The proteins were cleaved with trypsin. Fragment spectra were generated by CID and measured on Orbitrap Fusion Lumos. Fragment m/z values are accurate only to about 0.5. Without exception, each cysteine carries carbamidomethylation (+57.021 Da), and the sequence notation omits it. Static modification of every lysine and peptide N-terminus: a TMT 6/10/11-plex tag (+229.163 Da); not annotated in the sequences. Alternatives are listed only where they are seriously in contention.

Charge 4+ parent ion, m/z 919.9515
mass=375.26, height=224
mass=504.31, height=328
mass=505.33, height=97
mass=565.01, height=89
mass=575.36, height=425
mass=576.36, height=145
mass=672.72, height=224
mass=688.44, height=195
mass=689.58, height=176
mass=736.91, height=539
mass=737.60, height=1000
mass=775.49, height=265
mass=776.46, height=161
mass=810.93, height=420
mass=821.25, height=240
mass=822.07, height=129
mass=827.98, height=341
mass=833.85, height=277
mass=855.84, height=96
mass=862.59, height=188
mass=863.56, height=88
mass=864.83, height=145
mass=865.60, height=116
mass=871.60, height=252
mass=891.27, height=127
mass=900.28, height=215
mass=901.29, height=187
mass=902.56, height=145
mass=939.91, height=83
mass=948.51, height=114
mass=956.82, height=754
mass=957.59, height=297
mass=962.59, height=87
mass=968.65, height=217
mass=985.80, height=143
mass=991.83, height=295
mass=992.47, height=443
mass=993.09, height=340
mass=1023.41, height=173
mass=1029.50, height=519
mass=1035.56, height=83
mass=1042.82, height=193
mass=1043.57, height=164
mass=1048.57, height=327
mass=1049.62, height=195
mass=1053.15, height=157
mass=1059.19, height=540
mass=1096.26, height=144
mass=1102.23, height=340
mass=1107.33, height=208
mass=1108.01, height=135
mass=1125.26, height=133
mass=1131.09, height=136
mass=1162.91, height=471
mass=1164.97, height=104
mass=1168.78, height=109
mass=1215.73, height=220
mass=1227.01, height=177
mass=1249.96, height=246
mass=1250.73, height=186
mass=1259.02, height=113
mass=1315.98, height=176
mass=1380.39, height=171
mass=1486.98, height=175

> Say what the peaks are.
m/z 375.26: y3 +SLR
m/z 504.31: y4 +E
m/z 575.36: y5 +A
m/z 688.44: y6 +L
m/z 775.49: y7 +S
m/z 862.59: y8 +S
m/z 1048.57: y10 +EG
m/z 939.91: y18^2
m/z 565.01: b8^2
m/z 736.91: b11^2 +SQE
m/z 956.82: b16^2
m/z 992.47: b17^2 +A
m/z 1042.82: b18^2 +T
m/z 1107.33: b19^2 or y32^3
m/z 505.33: y4 iso1
m/z 576.36: y5 iso1
m/z 776.46: y7 iso1
m/z 863.56: y8 iso1
m/z 1049.62: y10 iso1

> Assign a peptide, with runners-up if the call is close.
- QVDHFASNSQEPASALATEDTSLEGSSLAESLR - 99%

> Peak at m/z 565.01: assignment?
The signal at m/z 565.01 corresponds to b8^2, namely the first 8 residues (QVDHFASN), charge 2+.

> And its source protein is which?
Angiogenic factor with G patch and FHA domains 1 (AGGF1, Q8N302), residues 163 to 195.

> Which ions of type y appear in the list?
y3, y4, y5, y6, y7, y8, y10 and y18.

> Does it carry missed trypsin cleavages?
No.